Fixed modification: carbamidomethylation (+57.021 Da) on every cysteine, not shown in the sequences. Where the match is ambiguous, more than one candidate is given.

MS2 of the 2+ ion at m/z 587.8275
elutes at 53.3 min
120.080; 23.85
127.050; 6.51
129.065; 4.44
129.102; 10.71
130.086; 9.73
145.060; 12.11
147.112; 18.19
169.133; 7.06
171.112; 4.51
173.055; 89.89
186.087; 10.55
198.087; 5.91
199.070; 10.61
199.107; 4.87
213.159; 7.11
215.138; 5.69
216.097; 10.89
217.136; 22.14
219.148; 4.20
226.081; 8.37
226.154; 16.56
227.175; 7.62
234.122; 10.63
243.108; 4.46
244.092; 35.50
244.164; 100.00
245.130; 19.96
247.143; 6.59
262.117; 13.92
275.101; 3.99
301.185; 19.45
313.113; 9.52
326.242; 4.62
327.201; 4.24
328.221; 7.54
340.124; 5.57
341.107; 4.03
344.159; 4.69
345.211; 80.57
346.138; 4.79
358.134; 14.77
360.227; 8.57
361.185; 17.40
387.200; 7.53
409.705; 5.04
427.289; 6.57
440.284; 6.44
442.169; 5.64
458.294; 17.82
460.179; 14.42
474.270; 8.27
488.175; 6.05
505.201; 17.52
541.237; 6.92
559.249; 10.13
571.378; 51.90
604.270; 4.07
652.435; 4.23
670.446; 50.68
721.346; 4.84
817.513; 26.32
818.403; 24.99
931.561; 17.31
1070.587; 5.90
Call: DGANFVLITPK (prob. 0.99)
Modified residues: none
Elemental formula: C54H87N13O16
Calculated mass: 1173.6394 Da
Backbone bonds with an ion: 9 of 10
Fragment annotation: y1 = 147.112 | y2 = 244.164 | y3 = 345.211 | y4 = 458.294 | y5 = 571.378 | y6 = 670.446 | y7 = 817.513 | y8 = 931.561 | b2 = 173.055 | b3 = 244.092 | b4 = 358.134 | b5 = 505.201 | b6 = 604.270 | y1-H2O = 129.102 | y1-NH3 = 130.086 | y2-H2O = 226.154 | y3-H2O = 327.201 | y4-H2O = 440.284 | y6-H2O = 652.435 | b3-H2O = 226.081 | b4-H2O = 340.124 | b4-NH3 = 341.107 | b5-NH3 = 488.175 | a2 = 145.060 | a3 = 216.097 | int. GA = 129.065 | int. TP-CO = 171.112 | int. AN = 186.087 | int. TP = 199.107 | int. VL = 213.159 | int. IT = 215.138 | int. FV-CO = 219.148 | int. LI = 227.175 | int. NF-CO = 234.122 | int. GAN = 243.108 | int. FV = 247.143 | int. NF = 262.117 | int. VLI = 326.242 | int. LIT = 328.221 | int. FVL = 360.227 | int. NFV = 361.185 | int. VLIT = 427.289 | int. NFVL = 474.270 | F immonium = 120.080

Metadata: The sample material stems from Actinia fragacea. Conditions of this sample: extract: SDT buffer protein extract, trypsin digest. For digestion, trypsin was used. Source instrument: Q Exactive HF.